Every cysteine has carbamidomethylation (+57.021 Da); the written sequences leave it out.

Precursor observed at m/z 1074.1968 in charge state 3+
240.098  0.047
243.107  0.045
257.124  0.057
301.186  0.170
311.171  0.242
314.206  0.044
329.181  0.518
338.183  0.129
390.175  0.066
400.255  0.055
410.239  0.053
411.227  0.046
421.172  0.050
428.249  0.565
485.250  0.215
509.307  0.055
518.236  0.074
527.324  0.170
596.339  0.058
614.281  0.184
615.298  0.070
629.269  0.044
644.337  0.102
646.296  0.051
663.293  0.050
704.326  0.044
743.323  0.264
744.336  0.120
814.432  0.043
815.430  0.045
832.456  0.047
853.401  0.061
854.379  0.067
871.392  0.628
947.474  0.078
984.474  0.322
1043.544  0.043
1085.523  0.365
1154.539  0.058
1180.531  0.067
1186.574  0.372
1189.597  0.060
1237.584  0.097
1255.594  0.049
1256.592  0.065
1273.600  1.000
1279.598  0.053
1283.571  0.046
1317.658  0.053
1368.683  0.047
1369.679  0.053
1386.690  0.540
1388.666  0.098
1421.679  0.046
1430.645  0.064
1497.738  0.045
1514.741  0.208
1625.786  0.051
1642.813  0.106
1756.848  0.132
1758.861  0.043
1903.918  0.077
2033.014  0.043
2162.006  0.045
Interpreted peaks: y10 (1273.600), y6 (871.392), b4 (428.249), y11 (1386.690), b3 (329.181), y9 (1186.574), y8 (1085.523), y7 (984.474), y5 (743.323), b3-H2O (311.171), y3 (485.250), y12 (1514.741), y4 (614.281), b5 (527.324), a3 (301.186), y14 (1756.848), y2 (338.183), y13 (1642.813), y23-NH3^2+ (1388.666), b9 (947.474), y15 (1903.918), int(QFNQ) (518.236), y6-NH3 (854.379), int(QFN) (390.175), y10-NH3 (1256.592), b11 (1189.597), b6-H2O (596.339), int(QQ) (257.124), a4 (400.255), b5-H2O (509.307), y11-NH3 (1369.679), b4-H2O (410.239), b12 (1317.658), y13-NH3 (1625.786), int(SFAD) (421.172), y10-H2O (1255.594), b8 (832.456), y11-H2O (1368.683), b4-NH3 (411.227), b8-NH3 (815.430), y12-NH3 (1497.738), int(NQ) (243.107), int(TLV) (314.206), b8-H2O (814.432), b10-NH3 (1043.544)
Peptide: NTLVVSFADLEQFNQQLSTTIQEEFYR
Assignment confidence: 99%
Modifications: none
Chemical formula: C144H218N36O48
Calculated mass: 3219.5724 Da
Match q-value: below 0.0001
Observed mass: 3219.569 Da
Stretches of unproven order: N1-L3, S6-A8, L10-E11, Y26-R27

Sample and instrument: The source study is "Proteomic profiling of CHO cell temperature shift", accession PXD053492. Sample organism: Cricetulus griseus. The study asks how lowering culture temperature changes the proteome of a monoclonal antibody-producing CHO-K1 cell line. Shake-flask cultures were grown at 37 °C, and after 48 h some flasks were shifted to 31 °C while the others stayed at 37 °C. Cells were sampled for label-free LC-MS/MS proteomics. Sample details: strain: CHO-K1 (monoclonal antibody producing); material: cells; medium: SFM-II; treatment: 37 °C (no shift). Proteins were subjected to digestion with trypsin. Mass spectrometer Orbitrap Eclipse, fragmentation HCD.